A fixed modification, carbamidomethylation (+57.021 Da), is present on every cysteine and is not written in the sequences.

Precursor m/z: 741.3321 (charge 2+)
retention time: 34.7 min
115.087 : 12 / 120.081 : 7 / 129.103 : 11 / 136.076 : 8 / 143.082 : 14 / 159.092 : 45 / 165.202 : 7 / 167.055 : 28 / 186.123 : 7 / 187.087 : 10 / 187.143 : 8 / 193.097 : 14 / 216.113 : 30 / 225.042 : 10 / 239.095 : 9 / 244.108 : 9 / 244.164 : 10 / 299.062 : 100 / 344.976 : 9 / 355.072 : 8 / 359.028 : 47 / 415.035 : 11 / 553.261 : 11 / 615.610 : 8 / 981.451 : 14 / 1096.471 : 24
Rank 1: AAGWDEDAIENYK (strong)
PTMs: none; Calculated monoisotopic mass: 1480.6470 Da; Error: +1.8 ppm; Intensity explained: 30%; Bond coverage: 4 of 12; Neutral mass: 1480.650 Da
Ions assigned: 553.261: y4, 981.451: y8, 1096.471: y9, 143.082: b2, 129.103: y1-H2O, 115.087: a2, 136.076: imm(Y), 159.092: imm(W)

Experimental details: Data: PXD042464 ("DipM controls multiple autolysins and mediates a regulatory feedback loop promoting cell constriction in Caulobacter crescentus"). Organism: Caulobacter vibrioides. Sample details: strain: NA1000 derivative; material: cells; extract: anti-FLAG co-immunoprecipitation after formaldehyde crosslinking. Protein digestion was performed with trypsin. Instrument: Q Exactive Plus; fragmentation: HCD.